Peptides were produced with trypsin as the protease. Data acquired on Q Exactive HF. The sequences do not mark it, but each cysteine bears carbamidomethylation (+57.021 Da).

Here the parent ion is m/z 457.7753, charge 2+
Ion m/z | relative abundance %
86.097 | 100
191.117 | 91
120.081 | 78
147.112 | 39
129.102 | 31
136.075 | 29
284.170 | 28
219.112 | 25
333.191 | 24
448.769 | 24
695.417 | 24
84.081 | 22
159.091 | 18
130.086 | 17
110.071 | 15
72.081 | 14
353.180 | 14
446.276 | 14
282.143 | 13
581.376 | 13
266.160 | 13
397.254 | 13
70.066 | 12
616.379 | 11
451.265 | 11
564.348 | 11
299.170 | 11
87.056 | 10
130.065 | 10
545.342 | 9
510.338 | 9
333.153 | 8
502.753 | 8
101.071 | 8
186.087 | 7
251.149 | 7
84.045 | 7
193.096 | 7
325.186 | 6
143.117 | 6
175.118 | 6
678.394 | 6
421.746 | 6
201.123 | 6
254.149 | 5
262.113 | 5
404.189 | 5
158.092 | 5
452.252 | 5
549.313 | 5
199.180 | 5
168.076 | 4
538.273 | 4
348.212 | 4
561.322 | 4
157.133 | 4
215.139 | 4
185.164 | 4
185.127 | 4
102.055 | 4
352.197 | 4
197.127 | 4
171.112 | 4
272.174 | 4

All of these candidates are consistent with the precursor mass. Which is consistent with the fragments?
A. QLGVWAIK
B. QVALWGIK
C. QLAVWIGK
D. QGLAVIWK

Option: D; peptide: QGLAVIWK.

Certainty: confident
Marked peaks: 86.097 is immonium L/I, 147.112 is y1+, 129.102 is y1-H2O+, 333.191 is y2+, 448.769 is precursor-H2O++, 84.081 is immonium K-NH3, 159.091 is immonium W, 130.086 is y1-NH3+, 72.081 is immonium V, 353.180 is b4-NH3+, 446.276 is y3+, 282.143 is b3-NH3+, 616.379 is y5+, 451.265 is b5-H2O+, 564.348 is b6-H2O+, 299.170 is b3+, 545.342 is y4+, 101.071 is a1+, 186.087 is b2+, 84.045 is immonium Q-NH3, 158.092 is a2+, 452.252 is b5-NH3+, 168.076 is b2-H2O+, 352.197 is b4-H2O+